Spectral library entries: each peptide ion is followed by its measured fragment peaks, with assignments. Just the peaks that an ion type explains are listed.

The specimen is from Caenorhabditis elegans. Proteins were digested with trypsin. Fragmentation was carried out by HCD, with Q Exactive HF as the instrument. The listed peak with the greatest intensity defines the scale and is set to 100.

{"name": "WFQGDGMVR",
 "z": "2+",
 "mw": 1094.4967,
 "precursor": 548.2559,
 "x": [84.044,101.071,120.081,159.092,175.119,274.187,306.160,334.156,372.679,462.252,634.296,744.352,745.334,762.356,909.426],
 "I": [23,33,59,100,40,8,76,19,5,51,70,6,28,93,46],
 "label": ["immonium Q-NH3","immonium Q","immonium F","immonium W","y(1)","y(2)","a(2)","b(2)","y(7)-H2O++","y(4)","y(6)","y(7)-H2O","y(7)-NH3","y(7)","y(8)"]}
Assignment confidence: firm, 99%